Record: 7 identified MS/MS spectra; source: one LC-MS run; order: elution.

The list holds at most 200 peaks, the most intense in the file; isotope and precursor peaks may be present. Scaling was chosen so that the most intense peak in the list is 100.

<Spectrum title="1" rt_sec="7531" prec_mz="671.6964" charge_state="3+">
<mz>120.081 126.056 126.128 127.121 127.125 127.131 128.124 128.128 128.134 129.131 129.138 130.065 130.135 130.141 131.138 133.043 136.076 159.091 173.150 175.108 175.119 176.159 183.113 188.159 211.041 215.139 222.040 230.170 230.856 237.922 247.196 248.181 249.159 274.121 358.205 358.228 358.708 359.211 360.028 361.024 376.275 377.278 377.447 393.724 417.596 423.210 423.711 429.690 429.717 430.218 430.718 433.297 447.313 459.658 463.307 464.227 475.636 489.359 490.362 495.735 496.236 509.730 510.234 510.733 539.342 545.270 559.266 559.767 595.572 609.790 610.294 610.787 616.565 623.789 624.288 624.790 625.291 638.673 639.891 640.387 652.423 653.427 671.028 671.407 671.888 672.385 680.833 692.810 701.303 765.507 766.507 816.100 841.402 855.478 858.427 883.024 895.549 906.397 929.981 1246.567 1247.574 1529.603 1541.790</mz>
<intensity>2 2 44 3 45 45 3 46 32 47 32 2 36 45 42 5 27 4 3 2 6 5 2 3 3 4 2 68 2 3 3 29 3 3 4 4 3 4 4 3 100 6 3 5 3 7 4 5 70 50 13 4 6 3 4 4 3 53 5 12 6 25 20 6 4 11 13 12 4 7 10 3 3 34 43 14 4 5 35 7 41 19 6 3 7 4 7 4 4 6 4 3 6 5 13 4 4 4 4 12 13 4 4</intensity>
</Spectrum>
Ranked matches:
1. [TMT6plex]-RNNEDC[Carbamidomethyl]VEIYIK[TMT6plex] with an M+2 precursor: 99%
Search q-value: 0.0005
Source protein: P-selectin (SELP, P16109)
Organism: Homo sapiens
What each peak is:
376.275 y1
489.359 y2
652.423 y3
765.507 y4
858.427 b5
429.717 b5++
509.730 b6++
559.266 b7++
1246.567 b8
623.789 b8++
841.402 b5-NH3
671.028 prec+++
133.043 immonium C(cam)
136.076 immonium Y
230.170 tag ion
126.128 tag reporter
127.121 tag reporter
127.125 tag reporter
127.131 tag reporter
128.124 tag reporter
128.128 tag reporter
128.134 tag reporter
129.131 tag reporter
129.138 tag reporter
130.135 tag reporter
130.141 tag reporter
131.138 tag reporter
377.278 y1 13C
430.218 b5++ 13C
430.718 b5++ 13C2
490.362 y2 13C
510.234 b6++ 13C
510.733 b6++ 13C2
559.767 b7++ 13C
624.288 b8++ 13C
624.790 b8++ 13C2
625.291 b8++ 13C3
653.427 y3 13C
766.507 y4 13C
1247.574 b8 13C

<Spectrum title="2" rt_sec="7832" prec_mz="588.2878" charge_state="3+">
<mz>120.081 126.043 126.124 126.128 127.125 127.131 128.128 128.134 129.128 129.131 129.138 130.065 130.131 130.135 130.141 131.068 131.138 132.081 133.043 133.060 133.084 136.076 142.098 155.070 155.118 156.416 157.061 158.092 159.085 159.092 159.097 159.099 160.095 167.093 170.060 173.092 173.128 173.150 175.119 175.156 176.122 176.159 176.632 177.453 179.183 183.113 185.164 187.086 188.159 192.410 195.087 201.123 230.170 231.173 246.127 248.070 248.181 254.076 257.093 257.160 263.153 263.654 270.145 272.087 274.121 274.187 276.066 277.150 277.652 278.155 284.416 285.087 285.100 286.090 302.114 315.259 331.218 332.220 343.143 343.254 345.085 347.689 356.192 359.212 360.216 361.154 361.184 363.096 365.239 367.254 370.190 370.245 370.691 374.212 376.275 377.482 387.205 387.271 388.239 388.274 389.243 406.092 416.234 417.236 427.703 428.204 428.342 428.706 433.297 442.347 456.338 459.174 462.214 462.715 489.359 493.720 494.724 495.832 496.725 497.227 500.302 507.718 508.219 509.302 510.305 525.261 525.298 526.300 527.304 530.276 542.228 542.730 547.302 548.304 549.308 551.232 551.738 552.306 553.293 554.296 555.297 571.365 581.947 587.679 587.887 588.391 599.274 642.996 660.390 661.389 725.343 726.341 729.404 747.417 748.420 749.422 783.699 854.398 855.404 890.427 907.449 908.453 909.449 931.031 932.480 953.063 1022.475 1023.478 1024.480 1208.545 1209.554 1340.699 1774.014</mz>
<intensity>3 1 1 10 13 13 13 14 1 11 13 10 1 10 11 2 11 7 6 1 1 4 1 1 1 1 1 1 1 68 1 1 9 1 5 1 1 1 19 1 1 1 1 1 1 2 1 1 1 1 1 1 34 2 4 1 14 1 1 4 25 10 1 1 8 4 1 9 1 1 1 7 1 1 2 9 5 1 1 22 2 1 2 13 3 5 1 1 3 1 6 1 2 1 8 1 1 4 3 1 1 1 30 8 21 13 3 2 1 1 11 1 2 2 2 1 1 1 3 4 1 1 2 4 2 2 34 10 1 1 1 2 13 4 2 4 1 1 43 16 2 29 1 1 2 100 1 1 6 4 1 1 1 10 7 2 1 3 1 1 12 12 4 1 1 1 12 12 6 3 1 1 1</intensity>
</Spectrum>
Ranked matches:
1. [TMT6plex]-EGHWDC[Carbamidomethyl]SIC[Carbamidomethyl]LVR with an M+2 precursor: 99%
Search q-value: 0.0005
Source protein: E3 SUMO-protein ligase RanBP2 (RANBP2, P49792)
Organism: Homo sapiens
What each peak is:
175.119 y1
274.187 y2
387.271 y3
547.302 y4
660.390 y5
747.417 y6
374.212 y6++
907.449 y7
1022.475 y8
1208.545 y9
359.212 b1
416.234 b2
553.293 b3
277.150 b3++
370.190 b4++
854.398 b5
427.703 b5++
507.718 b6++
551.232 b7++
158.092 y1-NH3
257.160 y2-NH3
370.245 y3-NH3
530.276 y4-NH3
729.404 y6-H2O
890.427 y7-NH3
361.184 b4-H2O++
542.228 b7-H2O++
331.218 a1
388.239 a2
525.298 a3
581.947 prec-NH3+++
167.093 internal GH-CO
173.128 internal SI-CO
183.113 internal SI-H2O
195.087 internal GH
201.123 internal SI
246.127 internal IC[Carbamidomethyl]-CO
248.070 internal C[Carbamidomethyl]S
274.121 internal IC[Carbamidomethyl]
276.066 internal DC[Carbamidomethyl]
302.114 internal WD
343.143 internal C[Carbamidomethyl]SI-H2O
345.085 internal DC[Carbamidomethyl]S-H2O
361.154 internal C[Carbamidomethyl]SI
363.096 internal DC[Carbamidomethyl]S
387.205 internal IC[Carbamidomethyl]L
133.043 immonium C(cam)
159.092 immonium W
230.170 tag ion
126.124 tag reporter
126.128 tag reporter
127.125 tag reporter
127.131 tag reporter
128.128 tag reporter
128.134 tag reporter
129.128 tag reporter
129.131 tag reporter
129.138 tag reporter
130.131 tag reporter
130.135 tag reporter
130.141 tag reporter
131.138 tag reporter
160.095 immonium W 13C
176.122 y1 13C
231.173 tag ion 13C
277.652 b3++ 13C
278.155 b3++ 13C2
332.220 a1 13C
360.216 b1 13C
370.691 b4++ 13C
388.274 y3 13C
389.243 a2 13C
417.236 b2 13C
428.204 b5++ 13C
428.706 b5++ 13C2
508.219 b6++ 13C
526.300 a3 13C
527.304 a3 13C2
542.730 b7-H2O++ 13C
548.304 y4 13C
549.308 y4 13C2
551.738 b7++ 13C
554.296 b3 13C
555.297 b3 13C2
661.389 y5 13C
748.420 y6 13C
749.422 y6 13C2
855.404 b5 13C
908.453 y7 13C
909.449 y7 13C2
1023.478 y8 13C
1024.480 y8 13C2
1209.554 y9 13C

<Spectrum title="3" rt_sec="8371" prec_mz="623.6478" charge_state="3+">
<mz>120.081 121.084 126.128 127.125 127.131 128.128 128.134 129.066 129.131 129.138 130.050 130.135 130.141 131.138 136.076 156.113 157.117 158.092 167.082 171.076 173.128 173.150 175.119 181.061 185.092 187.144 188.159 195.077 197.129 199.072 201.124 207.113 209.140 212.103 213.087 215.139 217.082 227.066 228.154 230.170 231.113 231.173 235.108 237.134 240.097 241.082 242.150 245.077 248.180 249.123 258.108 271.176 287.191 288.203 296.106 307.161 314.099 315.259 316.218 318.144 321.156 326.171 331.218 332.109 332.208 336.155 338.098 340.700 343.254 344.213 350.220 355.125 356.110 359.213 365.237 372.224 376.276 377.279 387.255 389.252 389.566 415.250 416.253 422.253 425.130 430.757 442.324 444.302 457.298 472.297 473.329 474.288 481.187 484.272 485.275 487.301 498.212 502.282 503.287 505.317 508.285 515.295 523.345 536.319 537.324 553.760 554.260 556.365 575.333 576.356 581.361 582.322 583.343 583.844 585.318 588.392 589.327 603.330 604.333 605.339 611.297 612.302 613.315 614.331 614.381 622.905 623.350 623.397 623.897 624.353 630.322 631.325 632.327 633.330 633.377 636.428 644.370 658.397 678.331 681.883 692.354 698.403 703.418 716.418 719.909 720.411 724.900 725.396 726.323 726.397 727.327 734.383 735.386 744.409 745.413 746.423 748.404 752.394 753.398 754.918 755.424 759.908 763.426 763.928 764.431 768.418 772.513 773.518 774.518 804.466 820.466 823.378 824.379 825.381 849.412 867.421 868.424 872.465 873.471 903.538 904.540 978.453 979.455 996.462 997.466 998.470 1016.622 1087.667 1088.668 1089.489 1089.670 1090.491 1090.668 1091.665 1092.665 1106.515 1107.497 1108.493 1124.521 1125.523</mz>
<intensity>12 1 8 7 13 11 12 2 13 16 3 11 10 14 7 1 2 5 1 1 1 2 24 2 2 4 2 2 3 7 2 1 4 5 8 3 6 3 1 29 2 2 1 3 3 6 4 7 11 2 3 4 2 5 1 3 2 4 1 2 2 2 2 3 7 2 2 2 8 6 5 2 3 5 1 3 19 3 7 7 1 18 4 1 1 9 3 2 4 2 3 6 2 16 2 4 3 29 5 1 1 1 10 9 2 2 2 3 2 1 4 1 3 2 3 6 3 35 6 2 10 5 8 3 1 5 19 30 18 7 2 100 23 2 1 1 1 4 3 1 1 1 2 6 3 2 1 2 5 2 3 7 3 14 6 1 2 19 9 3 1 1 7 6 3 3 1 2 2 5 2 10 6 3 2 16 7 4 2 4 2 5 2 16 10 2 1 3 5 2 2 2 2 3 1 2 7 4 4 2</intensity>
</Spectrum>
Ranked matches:
1. [TMT6plex]-GGASELQEDESFTLR with an M+1 precursor: 99%
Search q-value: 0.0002
Source protein: LLGL scribble cell polarity complex component 2 (LLGL2, Q6P1M3)
Organism: Homo sapiens
What each peak is:
175.119 y1
288.203 y2
389.252 y3
536.319 y4
752.394 y6
867.421 y7
996.462 y8
1124.521 y9
287.191 b1
344.213 b2
415.250 b3
502.282 b4
631.325 b5
744.409 b6
872.465 b7
158.092 y1-NH3
271.176 y2-NH3
372.224 y3-NH3
734.383 y6-H2O
849.412 y7-H2O
978.453 y8-H2O
1106.515 y9-H2O
1107.497 y9-NH3
553.760 y9-H2O++
484.272 b4-H2O
613.315 b5-H2O
316.218 a2
387.255 a3
474.288 a4
603.330 a5
716.418 a6
129.066 internal GA
187.144 internal TL-CO
197.129 internal TL-H2O
199.072 internal SE-H2O
207.113 internal SF-CO
215.139 internal TL
217.082 internal SE
227.066 internal ED-H2O
231.113 internal FT-H2O
235.108 internal SF
240.097 internal QE-H2O
242.150 internal LQ
245.077 internal ED
249.123 internal FT
258.108 internal QE
314.099 internal DES-H2O
318.144 internal SFT-H2O
332.109 internal DES
336.155 internal SFT
120.081 immonium F
230.170 tag ion
126.128 tag reporter
127.125 tag reporter
127.131 tag reporter
128.128 tag reporter
128.134 tag reporter
129.131 tag reporter
129.138 tag reporter
130.135 tag reporter
130.141 tag reporter
131.138 tag reporter
121.084 immonium F 13C
231.173 tag ion 13C
416.253 b3 13C
485.275 b4-H2O 13C
503.287 b4 13C
537.324 y4 13C
554.260 y9-H2O++ 13C
604.333 a5 13C
605.339 a5 13C2
632.327 b5 13C
633.330 b5 13C2
735.386 y6-H2O 13C
745.413 b6 13C
746.423 b6 13C2
753.398 y6 13C
868.424 y7 13C
873.471 b7 13C
979.455 y8-H2O 13C
997.466 y8 13C
998.470 y8 13C2
1108.493 y9-NH3 13C
1125.523 y9 13C

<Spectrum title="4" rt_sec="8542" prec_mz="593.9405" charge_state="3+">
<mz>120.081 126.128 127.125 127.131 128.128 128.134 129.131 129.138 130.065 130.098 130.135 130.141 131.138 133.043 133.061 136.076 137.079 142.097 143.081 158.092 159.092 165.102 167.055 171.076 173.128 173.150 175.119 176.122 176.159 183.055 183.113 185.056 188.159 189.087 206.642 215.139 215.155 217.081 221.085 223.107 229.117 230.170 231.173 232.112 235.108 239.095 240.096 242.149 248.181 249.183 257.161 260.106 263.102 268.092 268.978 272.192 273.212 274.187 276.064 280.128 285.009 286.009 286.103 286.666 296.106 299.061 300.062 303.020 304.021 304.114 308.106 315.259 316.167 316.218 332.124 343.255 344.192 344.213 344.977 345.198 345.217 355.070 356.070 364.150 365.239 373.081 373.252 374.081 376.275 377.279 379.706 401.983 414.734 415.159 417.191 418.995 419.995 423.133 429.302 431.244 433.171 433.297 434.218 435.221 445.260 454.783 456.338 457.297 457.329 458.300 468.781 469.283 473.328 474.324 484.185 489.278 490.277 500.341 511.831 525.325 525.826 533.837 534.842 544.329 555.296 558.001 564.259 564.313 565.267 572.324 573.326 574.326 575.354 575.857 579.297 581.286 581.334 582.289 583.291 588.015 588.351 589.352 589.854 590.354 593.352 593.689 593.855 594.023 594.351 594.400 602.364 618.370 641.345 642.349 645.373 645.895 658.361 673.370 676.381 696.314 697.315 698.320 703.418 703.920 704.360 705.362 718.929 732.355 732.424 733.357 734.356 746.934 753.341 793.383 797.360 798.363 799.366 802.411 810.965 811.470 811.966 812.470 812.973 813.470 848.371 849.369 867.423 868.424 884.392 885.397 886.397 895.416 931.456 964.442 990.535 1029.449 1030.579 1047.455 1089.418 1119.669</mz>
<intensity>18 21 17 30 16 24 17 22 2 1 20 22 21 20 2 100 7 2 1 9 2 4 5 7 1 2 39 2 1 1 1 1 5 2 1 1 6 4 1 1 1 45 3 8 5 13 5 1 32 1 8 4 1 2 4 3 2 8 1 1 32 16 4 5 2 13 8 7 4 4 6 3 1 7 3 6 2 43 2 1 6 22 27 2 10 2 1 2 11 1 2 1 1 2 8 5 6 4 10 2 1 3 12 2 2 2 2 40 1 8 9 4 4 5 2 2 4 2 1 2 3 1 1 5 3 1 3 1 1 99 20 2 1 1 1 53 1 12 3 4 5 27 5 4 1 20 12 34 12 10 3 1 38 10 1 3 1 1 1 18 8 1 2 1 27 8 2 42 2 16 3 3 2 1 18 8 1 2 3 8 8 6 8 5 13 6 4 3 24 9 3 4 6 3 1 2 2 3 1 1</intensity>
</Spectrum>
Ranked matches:
1. [TMT6plex]-NIDC[Carbamidomethyl]YSTDFC[Carbamidomethyl]VR with an M+1 precursor: 99%
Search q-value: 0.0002
Source protein: Membrane-bound acylglycerophosphatidylinositol O-acyltransferase MBOAT7 (MBOAT7, Q96N66)
Organism: Homo sapiens
What each peak is:
175.119 y1
274.187 y2
434.218 y3
581.286 y4
696.314 y5
797.360 y6
884.392 y7
1047.455 y8
344.213 b1
457.297 b2
572.324 b3
732.355 b4
895.416 b5
158.092 y1-NH3
257.161 y2-NH3
417.191 y3-NH3
564.259 y4-NH3
1029.449 y8-H2O
555.296 b3-NH3
964.442 b6-H2O
316.218 a1
429.302 a2
544.329 a3
704.360 a4
867.423 a5
171.076 internal ST-H2O
189.087 internal ST
217.081 internal TD
229.117 internal ID
232.112 internal C[Carbamidomethyl]V-CO
235.108 internal DF-CO
260.106 internal C[Carbamidomethyl]V
263.102 internal DF
276.064 internal DC[Carbamidomethyl]
286.103 internal STD-H2O
304.114 internal STD
308.106 internal FC[Carbamidomethyl]
364.150 internal TDF
423.133 internal DFC[Carbamidomethyl]
120.081 immonium F
133.043 immonium C(cam)
136.076 immonium Y
230.170 tag ion
126.128 tag reporter
127.125 tag reporter
127.131 tag reporter
128.128 tag reporter
128.134 tag reporter
129.131 tag reporter
129.138 tag reporter
130.135 tag reporter
130.141 tag reporter
131.138 tag reporter
137.079 immonium Y 13C
176.122 y1 13C
231.173 tag ion 13C
345.217 b1 13C
435.221 y3 13C
458.300 b2 13C
565.267 y4-NH3 13C
573.326 b3 13C
574.326 b3 13C2
582.289 y4 13C
583.291 y4 13C2
697.315 y5 13C
698.320 y5 13C2
705.362 a4 13C
733.357 b4 13C
734.356 b4 13C2
798.363 y6 13C
799.366 y6 13C2
868.424 a5 13C
885.397 y7 13C
886.397 y7 13C2

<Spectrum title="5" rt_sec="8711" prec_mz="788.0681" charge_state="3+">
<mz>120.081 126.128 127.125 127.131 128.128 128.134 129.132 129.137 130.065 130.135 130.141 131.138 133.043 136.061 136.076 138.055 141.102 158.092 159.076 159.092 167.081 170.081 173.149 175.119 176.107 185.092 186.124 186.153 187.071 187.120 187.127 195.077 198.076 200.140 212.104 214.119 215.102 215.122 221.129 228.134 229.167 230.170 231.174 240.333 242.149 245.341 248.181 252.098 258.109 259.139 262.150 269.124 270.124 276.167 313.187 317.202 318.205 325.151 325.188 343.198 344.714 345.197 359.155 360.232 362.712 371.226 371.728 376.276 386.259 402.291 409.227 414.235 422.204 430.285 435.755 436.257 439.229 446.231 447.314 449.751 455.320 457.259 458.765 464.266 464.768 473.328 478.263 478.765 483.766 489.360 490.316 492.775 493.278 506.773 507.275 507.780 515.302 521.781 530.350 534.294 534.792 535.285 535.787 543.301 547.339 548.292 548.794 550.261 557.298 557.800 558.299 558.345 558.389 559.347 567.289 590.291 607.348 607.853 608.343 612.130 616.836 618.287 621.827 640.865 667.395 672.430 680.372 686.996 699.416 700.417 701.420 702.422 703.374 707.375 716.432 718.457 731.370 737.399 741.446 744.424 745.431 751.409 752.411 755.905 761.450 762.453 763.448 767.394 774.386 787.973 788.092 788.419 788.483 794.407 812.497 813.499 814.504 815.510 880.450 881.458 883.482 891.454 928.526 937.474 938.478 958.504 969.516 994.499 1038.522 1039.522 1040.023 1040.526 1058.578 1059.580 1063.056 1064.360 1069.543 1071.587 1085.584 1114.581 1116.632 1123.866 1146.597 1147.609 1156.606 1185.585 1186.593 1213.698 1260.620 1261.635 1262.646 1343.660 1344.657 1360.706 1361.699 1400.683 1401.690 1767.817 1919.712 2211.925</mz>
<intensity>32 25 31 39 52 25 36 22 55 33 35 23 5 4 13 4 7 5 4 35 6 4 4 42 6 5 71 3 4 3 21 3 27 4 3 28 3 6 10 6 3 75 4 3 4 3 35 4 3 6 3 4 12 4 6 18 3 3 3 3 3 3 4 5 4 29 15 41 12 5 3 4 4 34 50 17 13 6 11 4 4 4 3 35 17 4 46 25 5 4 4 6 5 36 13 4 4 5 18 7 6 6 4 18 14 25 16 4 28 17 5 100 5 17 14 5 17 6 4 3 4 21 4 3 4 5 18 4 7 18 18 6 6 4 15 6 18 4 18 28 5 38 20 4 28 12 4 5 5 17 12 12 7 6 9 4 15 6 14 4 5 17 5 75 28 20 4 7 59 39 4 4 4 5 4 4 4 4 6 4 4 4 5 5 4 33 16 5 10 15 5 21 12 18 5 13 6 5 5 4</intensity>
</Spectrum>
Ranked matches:
1. [TMT6plex]-SLQWM[Oxidation]AGGTFTGEALQYTR: 90%
Error: +8.4 ppm
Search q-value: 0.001
Source protein: Collagen alpha-1(VI) chain (COL6A1, P12109)
Organism: Homo sapiens
What each peak is:
175.119 y1
276.167 y2
439.229 y3
567.289 y4
680.372 y5
751.409 y6
880.450 y7
937.474 y8
1038.522 y9
1185.585 y10
1343.660 y12
1400.683 y13
317.202 b1
430.285 b2
558.345 b3
744.424 b4
891.454 b5
158.092 y1-NH3
259.139 y2-NH3
422.204 y3-NH3
550.261 y4-NH3
1361.699 b11-CH4SO
402.291 a2
530.350 a3
716.432 a4
258.109 internal GEA
313.187 internal ALQ
359.155 internal TGEA
120.081 immonium F
136.076 immonium Y
159.092 immonium W
230.170 tag ion
126.128 tag reporter
127.125 tag reporter
127.131 tag reporter
128.128 tag reporter
128.134 tag reporter
129.132 tag reporter
129.137 tag reporter
130.135 tag reporter
130.141 tag reporter
131.138 tag reporter
231.174 tag ion 13C
318.205 b1 13C
559.347 b3 13C
745.431 b4 13C
752.411 y6 13C
881.458 y7 13C
938.478 y8 13C
1039.522 y9 13C
1040.526 y9 13C2
1186.593 y10 13C
1344.657 y12 13C
1401.690 y13 13C

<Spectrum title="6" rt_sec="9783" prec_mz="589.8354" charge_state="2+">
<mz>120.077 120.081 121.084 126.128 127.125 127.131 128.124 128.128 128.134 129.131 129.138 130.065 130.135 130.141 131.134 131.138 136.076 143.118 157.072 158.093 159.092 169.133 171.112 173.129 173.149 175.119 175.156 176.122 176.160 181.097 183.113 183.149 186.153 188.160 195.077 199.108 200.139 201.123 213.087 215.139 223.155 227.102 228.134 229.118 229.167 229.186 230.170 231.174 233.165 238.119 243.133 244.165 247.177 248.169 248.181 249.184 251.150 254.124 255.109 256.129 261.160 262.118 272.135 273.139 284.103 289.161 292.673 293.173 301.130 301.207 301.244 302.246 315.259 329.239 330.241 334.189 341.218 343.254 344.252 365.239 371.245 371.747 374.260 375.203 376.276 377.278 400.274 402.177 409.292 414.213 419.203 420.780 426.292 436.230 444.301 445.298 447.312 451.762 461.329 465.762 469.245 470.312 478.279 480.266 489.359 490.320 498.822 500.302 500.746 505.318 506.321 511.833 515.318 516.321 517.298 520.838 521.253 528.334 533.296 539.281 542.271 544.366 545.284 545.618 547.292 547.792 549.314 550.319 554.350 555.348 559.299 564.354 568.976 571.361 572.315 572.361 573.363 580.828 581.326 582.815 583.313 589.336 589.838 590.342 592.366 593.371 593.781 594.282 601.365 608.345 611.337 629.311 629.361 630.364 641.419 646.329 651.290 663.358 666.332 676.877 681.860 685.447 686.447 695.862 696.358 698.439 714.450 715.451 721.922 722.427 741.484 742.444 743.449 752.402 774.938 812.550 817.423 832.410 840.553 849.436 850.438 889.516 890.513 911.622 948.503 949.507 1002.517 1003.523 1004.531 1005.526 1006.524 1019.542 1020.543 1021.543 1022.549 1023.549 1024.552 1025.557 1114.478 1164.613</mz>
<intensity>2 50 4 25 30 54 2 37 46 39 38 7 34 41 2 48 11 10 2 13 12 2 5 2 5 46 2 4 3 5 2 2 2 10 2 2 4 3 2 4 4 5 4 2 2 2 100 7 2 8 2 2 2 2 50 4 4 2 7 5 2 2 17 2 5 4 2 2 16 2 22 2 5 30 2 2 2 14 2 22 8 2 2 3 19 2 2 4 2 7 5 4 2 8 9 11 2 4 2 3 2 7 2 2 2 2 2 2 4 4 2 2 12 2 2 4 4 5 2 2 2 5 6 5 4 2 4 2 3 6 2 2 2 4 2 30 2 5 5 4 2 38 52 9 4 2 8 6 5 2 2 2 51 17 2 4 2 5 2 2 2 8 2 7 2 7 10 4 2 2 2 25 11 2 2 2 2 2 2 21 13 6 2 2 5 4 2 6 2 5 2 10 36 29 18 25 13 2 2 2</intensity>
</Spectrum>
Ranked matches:
1. [TMT6plex]-VWNLFNR with an M+1 precursor: 90%
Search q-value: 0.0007
Source protein: Protein mono-ADP-ribosyltransferase PARP12 (PARP12, Q9H0J9)
Organism: Homo sapiens
What each peak is:
175.119 y1
289.161 y2
436.230 y3
549.314 y4
663.358 y5
849.436 y6
329.239 b1
515.318 b2
629.361 b3
742.444 b4
889.516 b5
158.093 y1-NH3
272.135 y2-NH3
419.203 y3-NH3
646.329 y5-NH3
832.410 y6-NH3
301.244 a1
601.365 a3
714.450 a4
580.828 prec-NH3++
589.336 prec++
375.203 internal NLF
414.213 internal WNL
120.081 immonium F
159.092 immonium W
230.170 tag ion
126.128 tag reporter
127.125 tag reporter
127.131 tag reporter
128.124 tag reporter
128.128 tag reporter
128.134 tag reporter
129.131 tag reporter
129.138 tag reporter
130.135 tag reporter
130.141 tag reporter
131.134 tag reporter
131.138 tag reporter
121.084 immonium F 13C
176.122 y1 13C
231.174 tag ion 13C
273.139 y2-NH3 13C
302.246 a1 13C
330.241 b1 13C
516.321 b2 13C
550.319 y4 13C
581.326 prec-NH3++ 13C
589.838 prec++ 13C
590.342 prec++ 13C2
630.364 b3 13C
715.451 a4 13C
743.449 b4 13C
850.438 y6 13C
890.513 b5 13C

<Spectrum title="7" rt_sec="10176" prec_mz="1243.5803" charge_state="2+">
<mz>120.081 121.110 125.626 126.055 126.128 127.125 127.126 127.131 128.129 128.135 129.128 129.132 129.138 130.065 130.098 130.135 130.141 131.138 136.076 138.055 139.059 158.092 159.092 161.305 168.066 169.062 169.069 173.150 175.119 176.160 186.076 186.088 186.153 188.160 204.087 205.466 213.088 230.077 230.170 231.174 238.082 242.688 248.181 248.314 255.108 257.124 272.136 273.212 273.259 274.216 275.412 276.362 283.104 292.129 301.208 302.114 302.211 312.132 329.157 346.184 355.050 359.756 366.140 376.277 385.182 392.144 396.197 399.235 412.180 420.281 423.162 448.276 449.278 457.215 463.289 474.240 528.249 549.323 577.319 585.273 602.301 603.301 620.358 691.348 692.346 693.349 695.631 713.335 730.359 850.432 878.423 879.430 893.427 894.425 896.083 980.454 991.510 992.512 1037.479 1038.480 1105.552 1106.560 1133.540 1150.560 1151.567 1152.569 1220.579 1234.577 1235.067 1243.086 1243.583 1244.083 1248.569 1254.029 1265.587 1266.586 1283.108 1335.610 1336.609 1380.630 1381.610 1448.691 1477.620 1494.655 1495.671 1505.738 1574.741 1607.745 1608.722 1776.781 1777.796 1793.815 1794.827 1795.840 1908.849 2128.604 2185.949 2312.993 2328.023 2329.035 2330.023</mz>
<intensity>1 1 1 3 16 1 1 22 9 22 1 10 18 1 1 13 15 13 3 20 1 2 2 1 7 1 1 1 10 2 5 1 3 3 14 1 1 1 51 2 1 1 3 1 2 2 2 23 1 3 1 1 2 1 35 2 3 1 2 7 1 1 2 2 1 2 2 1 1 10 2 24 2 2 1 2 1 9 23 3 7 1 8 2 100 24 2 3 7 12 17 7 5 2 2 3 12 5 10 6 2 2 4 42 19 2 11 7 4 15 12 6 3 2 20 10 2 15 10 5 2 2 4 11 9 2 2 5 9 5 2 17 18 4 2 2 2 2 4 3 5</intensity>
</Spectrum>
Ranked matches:
1. [TMT6plex]-AFEDWLNDDLGSYQGAQGNR with an M+1 precursor: 99%
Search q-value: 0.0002
Source protein: ADP-ribosylation factor GTPase-activating protein 1 (ARFGAP1, Q8N6T3)
Organism: Homo sapiens
What each peak is:
175.119 y1
346.184 y3
474.240 y4
602.301 y6
730.359 y7
893.427 y8
980.454 y9
1037.479 y10
1150.560 y11
1265.587 y12
1494.655 y14
1607.745 y15
1793.815 y16
1908.849 y17
301.208 b1
448.276 b2
577.319 b3
692.346 b4
878.423 b5
991.510 b6
1105.552 b7
1220.579 b8
1335.610 b9
1448.691 b10
158.092 y1-NH3
272.136 y2-NH3
329.157 y3-NH3
457.215 y4-NH3
528.249 y5-NH3
585.273 y6-NH3
713.335 y7-NH3
1133.540 y11-NH3
1248.569 y12-NH3
1477.620 y14-NH3
1776.781 y16-NH3
1574.741 b12-H2O
273.212 a1
420.281 a2
549.323 a3
850.432 a5
1234.577 prec-NH3++
1243.086 prec++
186.088 internal QG
230.077 internal ND
257.124 internal QGA
292.129 internal YQ
302.114 internal DW
385.182 internal QGAQ
392.144 internal FED
120.081 immonium F
136.076 immonium Y
159.092 immonium W
230.170 tag ion
126.128 tag reporter
127.125 tag reporter
127.126 tag reporter
127.131 tag reporter
128.129 tag reporter
128.135 tag reporter
129.128 tag reporter
129.132 tag reporter
129.138 tag reporter
130.135 tag reporter
130.141 tag reporter
131.138 tag reporter
231.174 tag ion 13C
274.216 a1 13C
302.211 b1 13C
449.278 b2 13C
603.301 y6 13C
693.349 b4 13C
879.430 b5 13C
894.425 y8 13C
992.512 b6 13C
1038.480 y10 13C
1106.560 b7 13C
1151.567 y11 13C
1152.569 y11 13C2
1243.583 prec++ 13C
1244.083 prec++ 13C2
1266.586 y12 13C
1336.609 b9 13C
1495.671 y14 13C
1777.796 y16-NH3 13C
1794.827 y16 13C
1795.840 y16 13C2

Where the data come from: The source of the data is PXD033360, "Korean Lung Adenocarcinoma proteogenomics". The biological material was derived from Homo sapiens. Recorded for this sample: material: lung tissue; clinical group: never-smoker lung adenocarcinoma without EGFR or ALK alteration; extract: tryptic peptides, high-pH reversed-phase fraction, global proteome; fraction: 7. The digestion used trypsin. Fragment spectra were generated by HCD and measured on Q Exactive.